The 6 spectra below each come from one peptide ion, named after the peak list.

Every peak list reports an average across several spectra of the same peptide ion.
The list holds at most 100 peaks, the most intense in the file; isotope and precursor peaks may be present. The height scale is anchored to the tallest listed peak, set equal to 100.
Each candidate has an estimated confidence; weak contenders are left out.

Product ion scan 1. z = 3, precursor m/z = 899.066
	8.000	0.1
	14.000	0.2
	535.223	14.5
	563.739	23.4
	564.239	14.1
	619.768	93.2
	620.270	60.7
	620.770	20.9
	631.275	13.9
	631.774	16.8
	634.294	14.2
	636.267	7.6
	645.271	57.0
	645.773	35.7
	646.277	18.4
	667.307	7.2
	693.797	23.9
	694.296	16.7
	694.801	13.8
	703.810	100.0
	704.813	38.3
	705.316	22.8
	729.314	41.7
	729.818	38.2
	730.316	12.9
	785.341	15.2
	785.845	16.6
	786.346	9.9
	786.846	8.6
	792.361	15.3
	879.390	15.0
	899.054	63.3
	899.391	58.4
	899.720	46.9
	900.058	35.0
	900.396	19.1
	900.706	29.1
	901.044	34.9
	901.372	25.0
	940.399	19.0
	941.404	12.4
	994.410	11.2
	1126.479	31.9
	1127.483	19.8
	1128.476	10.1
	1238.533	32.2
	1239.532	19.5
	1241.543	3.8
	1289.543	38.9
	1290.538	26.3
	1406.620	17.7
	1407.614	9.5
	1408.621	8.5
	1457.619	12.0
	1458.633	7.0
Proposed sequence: DRPNPSSGEWYPAPFDSSAVDNMR
Match probability: 90%
Monoisotopic mass: 2694.1769 Da
Assigned peaks:
535.223: y4
563.739: b10^2
564.239: b10^2 isotope
619.768: y11^2
620.270: y11^2 isotope
620.770: y11^2 2nd isotope
634.294: y5
636.267: b11-18^2
645.271: b11^2
645.773: b11^2 isotope
646.277: b11^2 2nd isotope
667.307: b6
693.797: b12^2
694.296: b12^2 isotope
694.801: b12^2 2nd isotope
703.810: y13^2
729.314: b13^2
729.818: b13^2 isotope
730.316: b13^2 2nd isotope
785.341: y14^2
785.845: y14^2 isotope
786.346: y14^2 2nd isotope
786.846: y14^2 3rd isotope
792.361: y7
879.390: y8
899.054: parent^3
899.391: parent^3 isotope
899.720: parent^3 2nd isotope
900.058: parent^3 3rd isotope
940.399: b9
941.404: b9 isotope
994.410: y9
1126.479: b10
1127.483: b10 isotope
1128.476: b10 2nd isotope
1238.533: y11
1239.532: y11 isotope
1289.543: b11
1290.538: b11 isotope
1406.620: y13
1407.614: y13 isotope
1408.621: y13 2nd isotope
1457.619: b13
1458.633: b13 isotope

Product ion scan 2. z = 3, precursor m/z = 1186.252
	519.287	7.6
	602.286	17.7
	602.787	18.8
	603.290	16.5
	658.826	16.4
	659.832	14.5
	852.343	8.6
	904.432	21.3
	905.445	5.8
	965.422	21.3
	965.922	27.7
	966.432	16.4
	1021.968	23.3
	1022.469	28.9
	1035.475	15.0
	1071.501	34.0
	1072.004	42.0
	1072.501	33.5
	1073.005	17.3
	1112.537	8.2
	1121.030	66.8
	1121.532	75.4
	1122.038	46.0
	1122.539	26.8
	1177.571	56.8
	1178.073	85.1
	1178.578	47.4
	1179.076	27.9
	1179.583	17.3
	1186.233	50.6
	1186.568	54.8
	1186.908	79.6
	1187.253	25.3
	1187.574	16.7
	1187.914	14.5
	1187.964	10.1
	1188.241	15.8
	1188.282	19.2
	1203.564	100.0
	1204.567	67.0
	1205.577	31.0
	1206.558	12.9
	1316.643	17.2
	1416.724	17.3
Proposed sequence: AVDDSMINEYAGHNDAILLVVIPAMQAADVASSR
Match probability: 90%
Monoisotopic mass: 3555.7338 Da
Assigned peaks:
519.287: y5
602.286: y12^2
602.787: y12^2 isotope
603.290: y12^2 2nd isotope
658.826: y13^2
852.343: b16^2
904.432: y9
905.445: y9 isotope
965.422: b18^2
965.922: b18^2 isotope
966.432: b18^2 2nd isotope
1021.968: b19^2
1022.469: b19^2 isotope
1035.475: y10
1071.501: b20^2
1072.004: b20^2 isotope
1072.501: b20^2 2nd isotope
1073.005: b20^2 3rd isotope
1121.030: b21^2
1121.532: b21^2 isotope
1122.038: b21^2 2nd isotope
1122.539: b21^2 3rd isotope
1177.571: b22^2
1178.073: b22^2 isotope
1178.578: b22^2 2nd isotope
1179.076: b22^2 3rd isotope
1186.233: parent^3
1186.568: parent^3 isotope
1186.908: parent^3 2nd isotope
1187.253: parent^3 3rd isotope
1203.564: y12
1204.567: y12 isotope
1205.577: y12 2nd isotope
1316.643: y13

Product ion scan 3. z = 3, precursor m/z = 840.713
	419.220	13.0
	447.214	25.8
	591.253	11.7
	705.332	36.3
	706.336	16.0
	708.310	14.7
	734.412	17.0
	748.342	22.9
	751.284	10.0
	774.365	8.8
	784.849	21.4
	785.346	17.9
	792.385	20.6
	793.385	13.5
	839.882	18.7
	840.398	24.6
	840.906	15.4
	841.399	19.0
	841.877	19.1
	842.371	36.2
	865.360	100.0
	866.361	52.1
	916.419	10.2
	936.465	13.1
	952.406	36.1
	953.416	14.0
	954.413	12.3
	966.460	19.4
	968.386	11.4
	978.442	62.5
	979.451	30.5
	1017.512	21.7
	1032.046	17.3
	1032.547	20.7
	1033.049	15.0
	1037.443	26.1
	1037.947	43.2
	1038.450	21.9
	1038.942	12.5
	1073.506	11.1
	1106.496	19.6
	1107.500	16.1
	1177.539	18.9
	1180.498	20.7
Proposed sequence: AVFEPTFC[Carbamidomethyl]PMYAQLC[Carbamidomethyl]SDLNEK
Match probability: 90%
Monoisotopic mass: 2519.1171 Da
Assigned peaks:
419.220: a4
447.214: b4
591.253: int(PMYAQ)
705.332: y6
706.336: y6 isotope
774.365: b7-18
784.849: y13^2
785.346: y13^2 isotope
792.385: b7
793.385: b7 isotope
865.360: y7
866.361: y7 isotope
952.406: b8
953.416: b8 isotope
954.413: b8 2nd isotope
978.442: y8
979.451: y8 isotope
1037.443: y17^2
1037.947: y17^2 isotope
1038.450: y17^2 2nd isotope
1038.942: y17^2 3rd isotope
1106.496: y9
1107.500: y9 isotope
1177.539: y10
1180.498: b10

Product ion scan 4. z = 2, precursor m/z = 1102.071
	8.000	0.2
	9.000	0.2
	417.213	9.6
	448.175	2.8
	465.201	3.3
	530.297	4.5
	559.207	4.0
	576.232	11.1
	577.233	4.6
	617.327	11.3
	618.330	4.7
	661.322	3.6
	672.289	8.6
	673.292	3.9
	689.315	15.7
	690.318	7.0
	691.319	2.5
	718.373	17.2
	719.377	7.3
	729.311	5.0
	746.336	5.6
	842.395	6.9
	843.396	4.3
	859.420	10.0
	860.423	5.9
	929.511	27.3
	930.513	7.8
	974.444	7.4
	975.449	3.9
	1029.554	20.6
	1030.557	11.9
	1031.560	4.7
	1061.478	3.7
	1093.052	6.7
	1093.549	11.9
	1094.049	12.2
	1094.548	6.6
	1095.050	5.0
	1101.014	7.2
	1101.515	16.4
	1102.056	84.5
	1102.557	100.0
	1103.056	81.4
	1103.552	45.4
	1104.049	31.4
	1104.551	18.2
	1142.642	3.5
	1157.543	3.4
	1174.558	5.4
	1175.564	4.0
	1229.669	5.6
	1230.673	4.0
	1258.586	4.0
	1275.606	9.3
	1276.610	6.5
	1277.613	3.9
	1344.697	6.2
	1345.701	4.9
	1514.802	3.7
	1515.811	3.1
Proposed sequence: AFDNQLGLDSLTPITSIQNR
Match probability: 99%
Monoisotopic mass: 2202.1281 Da
Assigned peaks:
417.213: y3
448.175: b4
530.297: y4
559.207: b5-17
576.232: b5
577.233: b5 isotope
617.327: y5
618.330: y5 isotope
661.322: a6
672.289: b6-17
673.292: b6-17 isotope
689.315: b6
690.318: b6 isotope
691.319: b6 2nd isotope
718.373: y6
719.377: y6 isotope
729.311: b7-17
746.336: b7
842.395: b8-17
843.396: b8-17 isotope
859.420: b8
860.423: b8 isotope
974.444: b9
975.449: b9 isotope
1029.554: y9
1030.557: y9 isotope
1031.560: y9 2nd isotope
1061.478: b10
1093.052: parent-18^2
1093.549: parent-17^2
1094.049: parent-17^2 isotope
1094.548: parent-17^2 2nd isotope
1095.050: parent-17^2 3rd isotope
1102.056: parent^2
1102.557: parent^2 isotope
1103.056: parent^2 2nd isotope
1103.552: parent^2 3rd isotope
1142.642: y10
1157.543: b11-17
1174.558: b11
1175.564: b11 isotope
1229.669: y11
1230.673: y11 isotope
1258.586: b12-17
1275.606: b12
1276.610: b12 isotope
1277.613: b12 2nd isotope
1344.697: y12
1345.701: y12 isotope
1514.802: y14
1515.811: y14 isotope

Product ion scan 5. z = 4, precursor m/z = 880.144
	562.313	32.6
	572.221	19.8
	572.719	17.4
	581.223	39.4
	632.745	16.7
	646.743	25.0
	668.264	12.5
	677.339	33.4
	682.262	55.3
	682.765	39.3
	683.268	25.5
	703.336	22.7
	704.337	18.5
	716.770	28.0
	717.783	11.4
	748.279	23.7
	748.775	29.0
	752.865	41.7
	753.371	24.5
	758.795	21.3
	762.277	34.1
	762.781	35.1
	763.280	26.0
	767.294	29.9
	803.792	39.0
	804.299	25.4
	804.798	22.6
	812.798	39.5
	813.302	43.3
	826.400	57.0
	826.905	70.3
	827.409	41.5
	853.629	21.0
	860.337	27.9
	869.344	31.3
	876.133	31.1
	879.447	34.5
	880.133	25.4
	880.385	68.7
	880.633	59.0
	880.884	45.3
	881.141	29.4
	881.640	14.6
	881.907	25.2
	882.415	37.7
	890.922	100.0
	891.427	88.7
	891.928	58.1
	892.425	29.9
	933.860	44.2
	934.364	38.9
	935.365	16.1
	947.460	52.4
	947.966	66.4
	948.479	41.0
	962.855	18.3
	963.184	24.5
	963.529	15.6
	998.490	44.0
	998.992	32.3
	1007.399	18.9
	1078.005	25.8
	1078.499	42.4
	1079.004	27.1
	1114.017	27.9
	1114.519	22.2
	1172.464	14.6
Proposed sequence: ADSFHHEYSSMAC[Carbamidomethyl]TIEFVDDVQSAIN[Deamidated]HIHR
Match probability: 85%
Monoisotopic mass: 3516.5463 Da
Assigned peaks:
562.313: y4
572.221: b10-18^2
572.719: b10-18^2 isotope
581.223: b10^2
646.743: b11^2
677.339: y5
682.262: b12^2
682.765: b12^2 isotope
683.268: b12^2 2nd isotope
703.336: y12^2
752.865: y13^2
753.371: y13^2 isotope
762.277: b13^2
762.781: b13^2 isotope
763.280: b13^2 2nd isotope
803.792: b14-18^2
804.299: b14-18^2 isotope
804.798: b14-18^2 2nd isotope
812.798: b14^2
813.302: b14^2 isotope
826.400: y14^2
826.905: y14^2 isotope
827.409: y14^2 2nd isotope
860.337: b15-18^2
869.344: b15^2
880.133: parent^4
880.385: parent^4 isotope
880.633: parent^4 2nd isotope
880.884: parent^4 3rd isotope
881.907: y15-18^2
882.415: y15-17^2
890.922: y15^2
891.427: y15^2 isotope
891.928: y15^2 2nd isotope
892.425: y15^2 3rd isotope
933.860: b16^2
934.364: b16^2 isotope
947.460: y16^2
947.966: y16^2 isotope
948.479: y16^2 2nd isotope
1007.399: b17^2
1078.005: y18^2
1078.499: y18^2 isotope
1079.004: y18^2 2nd isotope

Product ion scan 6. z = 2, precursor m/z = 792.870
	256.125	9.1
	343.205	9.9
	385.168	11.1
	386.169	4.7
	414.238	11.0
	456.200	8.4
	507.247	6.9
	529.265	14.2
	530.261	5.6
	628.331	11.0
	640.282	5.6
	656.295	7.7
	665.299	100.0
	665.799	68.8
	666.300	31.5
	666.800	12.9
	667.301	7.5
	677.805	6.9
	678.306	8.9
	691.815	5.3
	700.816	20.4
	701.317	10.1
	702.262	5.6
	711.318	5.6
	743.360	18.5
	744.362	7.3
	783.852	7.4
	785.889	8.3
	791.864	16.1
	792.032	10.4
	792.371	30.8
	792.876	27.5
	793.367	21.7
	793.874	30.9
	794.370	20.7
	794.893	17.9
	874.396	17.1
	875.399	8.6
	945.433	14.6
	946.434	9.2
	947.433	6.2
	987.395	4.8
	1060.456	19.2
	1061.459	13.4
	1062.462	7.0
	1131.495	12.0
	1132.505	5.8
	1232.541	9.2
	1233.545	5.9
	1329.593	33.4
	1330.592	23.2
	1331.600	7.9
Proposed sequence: [Acetyl]-AAAPTADAMDVDAPAR
Match probability: 99%
Monoisotopic mass: 1583.7250 Da
Assigned peaks:
256.125: b3
343.205: y3
385.168: int(PTAD)
386.169: int(PTAD) isotope
414.238: y4
456.200: int(PTADA)
507.247: b6-18
529.265: y5
530.261: y5 isotope
628.331: y6
640.282: b7
656.295: y13-18^2
665.299: y13^2
665.799: y13^2 isotope
666.300: y13^2 2nd isotope
666.800: y13^2 3rd isotope
691.815: y14-18^2
700.816: y14^2
701.317: y14^2 isotope
711.318: b8
743.360: y7
744.362: y7 isotope
783.852: parent-18^2
874.396: y8
875.399: y8 isotope
945.433: y9
946.434: y9 isotope
947.433: y9 2nd isotope
1060.456: y10
1061.459: y10 isotope
1062.462: y10 2nd isotope
1131.495: y11
1132.505: y11 isotope
1232.541: y12
1233.545: y12 isotope
1329.593: y13
1330.592: y13 isotope
1331.600: y13 2nd isotope

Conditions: The sample was prepared from Zea mays. Fragmentation technique: CID.